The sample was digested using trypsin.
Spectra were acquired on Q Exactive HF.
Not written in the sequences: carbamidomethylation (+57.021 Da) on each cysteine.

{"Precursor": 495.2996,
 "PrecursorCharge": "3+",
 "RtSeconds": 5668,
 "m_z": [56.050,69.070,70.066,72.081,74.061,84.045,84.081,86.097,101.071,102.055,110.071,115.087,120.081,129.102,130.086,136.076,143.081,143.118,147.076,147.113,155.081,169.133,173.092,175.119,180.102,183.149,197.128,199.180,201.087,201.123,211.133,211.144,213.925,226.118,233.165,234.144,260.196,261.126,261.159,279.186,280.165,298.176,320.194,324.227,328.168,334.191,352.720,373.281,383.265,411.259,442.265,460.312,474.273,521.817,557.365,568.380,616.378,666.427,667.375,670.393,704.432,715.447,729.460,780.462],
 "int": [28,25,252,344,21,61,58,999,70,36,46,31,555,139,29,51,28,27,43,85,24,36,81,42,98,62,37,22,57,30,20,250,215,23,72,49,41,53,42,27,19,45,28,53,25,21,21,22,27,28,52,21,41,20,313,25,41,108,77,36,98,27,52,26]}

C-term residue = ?
Lysine [K].

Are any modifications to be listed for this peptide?
No modification to report.

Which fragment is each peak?
m/z 147.11: y1
m/z 74.06: y1^2
m/z 260.20: y2
m/z 373.28: y3
m/z 460.31: y4
m/z 557.37: y5
m/z 279.19: y5^2
m/z 704.43: y6
m/z 352.72: y6^2
m/z 521.82: y9^2
m/z 201.09: b2
m/z 442.27: b4
m/z 667.38: b6
m/z 334.19: b6^2
m/z 780.46: b7
m/z 129.10: y1-H2O
m/z 130.09: y1-NH3
m/z 261.16: b5-H2O^2
m/z 173.09: a2
m/z 183.15: internal LP-CO
m/z 201.12: internal SL
m/z 211.14: internal LP
m/z 226.12: internal PQ
m/z 280.17: internal PSL-H2O
m/z 298.18: internal PSL
m/z 411.26: internal PSLI
m/z 70.07: Imm-P
m/z 84.05: Imm-E-H2O
m/z 84.08: Imm-K-NH3
m/z 86.10: Imm-L/I
m/z 101.07: Imm-Q
m/z 102.06: Imm-E
m/z 120.08: Imm-F

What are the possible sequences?
- AEKLPQIFPSLIK - 99%